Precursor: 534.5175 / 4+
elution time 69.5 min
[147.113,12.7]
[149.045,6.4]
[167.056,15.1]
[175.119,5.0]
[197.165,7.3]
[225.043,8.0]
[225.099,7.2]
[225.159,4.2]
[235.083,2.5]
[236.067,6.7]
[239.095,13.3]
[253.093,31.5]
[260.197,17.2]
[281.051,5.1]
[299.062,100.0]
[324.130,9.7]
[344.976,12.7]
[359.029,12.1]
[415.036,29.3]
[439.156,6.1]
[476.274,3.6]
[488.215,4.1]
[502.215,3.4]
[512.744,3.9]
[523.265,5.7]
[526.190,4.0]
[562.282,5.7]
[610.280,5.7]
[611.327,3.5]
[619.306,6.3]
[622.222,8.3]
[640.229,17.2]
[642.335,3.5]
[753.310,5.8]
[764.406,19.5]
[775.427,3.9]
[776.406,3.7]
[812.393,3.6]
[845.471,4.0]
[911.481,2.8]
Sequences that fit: no peptide assigned

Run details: The specimen is from Arabidopsis thaliana. Liquid-grown seedling roots treated with NAA; DTSSP crosslinking, microsome solubilisation in CHAPS, anti-GFP magnetic bead co-IP; short SDS-PAGE, in-gel trypsin digestion; C18 nanoLC 60 min gradient, Q Exactive HF, top-12 HCD. Sample conditions: strain: Col-0; material: roots; treatment: naphthyl acetic acid; dose: 5 µM; time: 3 days after treatment (17 days growth); medium: 0.3x Murashige and Skoog, 1% sucrose, liquid; extract: anti-GFP co-immunoprecipitation of crosslinked microsomes. enzyme=trypsin.